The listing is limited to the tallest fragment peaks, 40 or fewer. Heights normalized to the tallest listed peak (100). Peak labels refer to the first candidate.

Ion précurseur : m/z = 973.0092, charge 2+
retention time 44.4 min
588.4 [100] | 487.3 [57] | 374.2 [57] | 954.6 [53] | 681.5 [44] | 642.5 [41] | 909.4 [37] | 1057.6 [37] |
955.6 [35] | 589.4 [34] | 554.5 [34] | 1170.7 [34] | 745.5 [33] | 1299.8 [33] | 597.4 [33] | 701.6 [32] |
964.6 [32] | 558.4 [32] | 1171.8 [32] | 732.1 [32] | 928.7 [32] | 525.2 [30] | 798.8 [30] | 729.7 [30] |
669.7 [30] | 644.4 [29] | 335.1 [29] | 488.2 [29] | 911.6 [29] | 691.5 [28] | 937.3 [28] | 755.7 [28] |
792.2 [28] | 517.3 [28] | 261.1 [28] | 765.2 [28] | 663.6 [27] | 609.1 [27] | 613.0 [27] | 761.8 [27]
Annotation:
* 261.1 = y2
* 374.2 = y3
* 487.3 = y4
* 517.3 = b5
* 588.4 = y5
* 589.4 = y5 M+1
* 701.6 = y6
* 1057.6 = y9
* 1170.7 = y10
* 1299.8 = y11
Leading candidate: SSLNDEELDQLITLLNK (prob. 0.99)
Molecular formula: C83H141N21O32; Monoisotopic mass: 1944.0052 Da; Cleavages seen: 9 of 16; Measured neutral mass: 1944.004 Da

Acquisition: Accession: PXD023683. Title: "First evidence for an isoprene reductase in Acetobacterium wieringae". Sample details: organism: enrichment culture (Acetobacterium wieringae and Comamonas sp.); material: cells; medium: H2/bicarbonate minimal medium; treatment: no isoprene; time: 10 days. The digesting enzyme was trypsin. Acquisition details: instrument Orbitrap Fusion Lumos, fragmentation HCD. Fragment masses are of low resolution, good to about 0.5 m/z.